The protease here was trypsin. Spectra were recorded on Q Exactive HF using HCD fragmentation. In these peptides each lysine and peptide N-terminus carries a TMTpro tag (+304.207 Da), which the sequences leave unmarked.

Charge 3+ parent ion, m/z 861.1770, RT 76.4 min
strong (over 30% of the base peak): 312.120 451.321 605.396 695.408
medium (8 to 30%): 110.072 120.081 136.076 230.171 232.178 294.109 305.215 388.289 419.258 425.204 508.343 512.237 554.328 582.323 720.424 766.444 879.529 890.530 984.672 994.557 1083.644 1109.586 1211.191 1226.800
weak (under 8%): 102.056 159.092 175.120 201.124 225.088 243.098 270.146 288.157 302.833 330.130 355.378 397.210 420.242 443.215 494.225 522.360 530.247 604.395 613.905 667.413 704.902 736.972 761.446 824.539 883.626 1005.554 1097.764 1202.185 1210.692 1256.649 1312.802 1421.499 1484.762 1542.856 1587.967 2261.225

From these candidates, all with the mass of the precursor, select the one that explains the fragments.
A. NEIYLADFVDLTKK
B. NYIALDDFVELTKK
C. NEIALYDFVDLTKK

Option: B; peptide: NYIALDDFVELTKK.

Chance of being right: 99%
Ions assigned:
102.056 immonium E
120.081 immonium F
136.076 immonium Y
305.215 cleaved tag
419.258 b(1)
451.321 y(1)
554.328 a(2)
582.323 b(2)
605.396 y(5)-NH3²⁺
613.905 y(5)²⁺
667.413 a(3)
695.408 b(3)
736.972 y(7)²⁺
766.444 b(4)
879.529 b(5)
883.626 y(2)
984.672 y(3)
994.557 b(6)
1097.764 y(4)
1109.586 b(7)
1226.800 y(5)
1256.649 b(8)
1484.762 b(10)
1587.967 y(8)